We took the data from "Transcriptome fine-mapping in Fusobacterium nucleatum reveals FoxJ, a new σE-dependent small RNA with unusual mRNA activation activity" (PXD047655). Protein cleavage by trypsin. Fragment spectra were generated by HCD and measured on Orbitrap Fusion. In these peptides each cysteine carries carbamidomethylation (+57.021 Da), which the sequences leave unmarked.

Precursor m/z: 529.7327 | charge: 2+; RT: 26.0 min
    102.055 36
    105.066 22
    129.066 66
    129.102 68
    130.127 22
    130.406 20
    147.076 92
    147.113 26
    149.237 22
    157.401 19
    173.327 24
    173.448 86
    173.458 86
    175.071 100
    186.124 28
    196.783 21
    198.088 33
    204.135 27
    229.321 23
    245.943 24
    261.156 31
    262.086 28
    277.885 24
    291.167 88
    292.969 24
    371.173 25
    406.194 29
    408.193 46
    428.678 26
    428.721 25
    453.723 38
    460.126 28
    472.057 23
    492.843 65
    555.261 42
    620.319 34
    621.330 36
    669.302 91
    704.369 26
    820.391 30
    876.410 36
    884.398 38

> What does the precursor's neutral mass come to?
A neutral mass of 1057.451 Da follows from (m/z − 1.00728) × 2.

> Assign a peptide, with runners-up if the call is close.
SSSQNFM[Oxidation]NK
Confidence: near certain, 99%

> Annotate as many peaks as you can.
b2+ (175.071), a2+ (147.076), y5+ (669.302), y1-H2O+ (129.102), y3+ (408.193), y4+ (555.261), y7+ (884.398), y2+ (261.156), y7-CH4SO+ (820.391), y1+ (147.113)